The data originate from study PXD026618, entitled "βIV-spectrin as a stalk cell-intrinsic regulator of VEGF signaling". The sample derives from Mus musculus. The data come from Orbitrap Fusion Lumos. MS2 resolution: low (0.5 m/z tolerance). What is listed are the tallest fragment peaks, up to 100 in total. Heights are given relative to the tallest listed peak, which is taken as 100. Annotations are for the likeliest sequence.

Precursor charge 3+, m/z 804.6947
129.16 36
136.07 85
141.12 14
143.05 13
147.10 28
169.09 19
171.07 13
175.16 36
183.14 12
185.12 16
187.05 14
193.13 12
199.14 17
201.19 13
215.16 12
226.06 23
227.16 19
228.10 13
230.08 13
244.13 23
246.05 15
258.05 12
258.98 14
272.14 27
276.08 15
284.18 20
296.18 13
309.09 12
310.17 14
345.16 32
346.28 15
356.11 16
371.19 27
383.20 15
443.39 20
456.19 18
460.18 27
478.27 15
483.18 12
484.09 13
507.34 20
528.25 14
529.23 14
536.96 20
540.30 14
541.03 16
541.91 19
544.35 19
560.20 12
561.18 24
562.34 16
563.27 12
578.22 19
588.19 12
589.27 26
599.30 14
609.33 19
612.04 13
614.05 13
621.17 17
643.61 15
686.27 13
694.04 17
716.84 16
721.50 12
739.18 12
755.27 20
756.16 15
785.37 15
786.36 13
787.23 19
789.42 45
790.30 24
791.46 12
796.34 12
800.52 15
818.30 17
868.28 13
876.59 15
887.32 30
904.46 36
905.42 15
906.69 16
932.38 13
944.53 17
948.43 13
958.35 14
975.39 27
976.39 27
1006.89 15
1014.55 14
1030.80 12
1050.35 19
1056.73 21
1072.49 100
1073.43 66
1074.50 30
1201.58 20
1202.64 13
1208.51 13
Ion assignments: 175.16 [y1 +R], 246.05 [y2 +A], 345.16 [y3 +V], 460.18 [y4 +D], 589.27 [y5 +E], 789.42 [y7 +SL], 904.46 [y8 +D], 975.39 [y9 +A], 1072.49 [y10 +P], 1201.58 [y11 +E], 276.08 [b2 +QM[Oxidation]], 578.22 [b5 +TNS], 258.05 [b2-H2O], 560.20 [b5-H2O], 561.18 [b5-NH3], 887.32 [b8-NH3], 136.07 [immonium Y], 790.30 [y7 M+1], 905.42 [y8 M+1], 1073.43 [y10 M+1], 1202.64 [y11 M+1]
Top candidate: QM[Oxidation]TNSPQTSGYEPADSLEDVAR 99%
PTMs: oxidation on M2
Precursor mass error: +3.1 ppm
Cleavages seen: 12 of 21
Protein's organism: Mus musculus
Neutral mass: 2411.062 Da
Stretches of unproven order: Q1-M2, T3-S5, P6-Y11, S16-L17